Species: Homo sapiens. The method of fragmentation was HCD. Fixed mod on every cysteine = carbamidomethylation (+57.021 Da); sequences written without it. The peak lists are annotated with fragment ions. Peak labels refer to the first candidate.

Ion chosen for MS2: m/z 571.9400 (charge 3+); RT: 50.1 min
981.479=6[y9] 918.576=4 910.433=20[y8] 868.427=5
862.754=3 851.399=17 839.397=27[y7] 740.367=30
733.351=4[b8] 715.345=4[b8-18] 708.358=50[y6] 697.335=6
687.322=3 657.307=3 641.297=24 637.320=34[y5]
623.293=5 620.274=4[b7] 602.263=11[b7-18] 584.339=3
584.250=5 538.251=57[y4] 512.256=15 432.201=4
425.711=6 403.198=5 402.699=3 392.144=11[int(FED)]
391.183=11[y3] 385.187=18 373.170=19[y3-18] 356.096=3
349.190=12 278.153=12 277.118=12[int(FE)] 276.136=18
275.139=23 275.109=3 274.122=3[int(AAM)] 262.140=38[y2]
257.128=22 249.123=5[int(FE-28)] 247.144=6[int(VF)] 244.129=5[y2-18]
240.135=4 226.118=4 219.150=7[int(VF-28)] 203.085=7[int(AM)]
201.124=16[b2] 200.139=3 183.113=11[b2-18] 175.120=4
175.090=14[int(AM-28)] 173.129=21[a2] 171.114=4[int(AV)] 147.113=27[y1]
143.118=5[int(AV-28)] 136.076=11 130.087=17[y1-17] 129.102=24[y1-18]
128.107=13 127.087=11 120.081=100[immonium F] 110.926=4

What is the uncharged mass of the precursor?
Result 1712.798 Da; calc: (m/z − 1.00728) × 3.

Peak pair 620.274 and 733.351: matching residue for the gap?
The peaks are 113.077 apart, matching leucine or isoleucine (L/I) with residue mass 113.084.

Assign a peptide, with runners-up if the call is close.
VTMGSGSLAAMAVFEDK
Confidence: fairly high, 90%

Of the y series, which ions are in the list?
y1, y2, y3, y4, y5, y6, y7, y8 and y9.

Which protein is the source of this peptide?
Proteasome subunit beta type-7 (PSMB7, Q99436), residues 168 to 184.

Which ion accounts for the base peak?
m/z 120.081, ion immonium F, the immonium ion of phenylalanine.

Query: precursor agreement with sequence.
The error is -7.7 ppm relative to the theoretical m/z of 571.9444.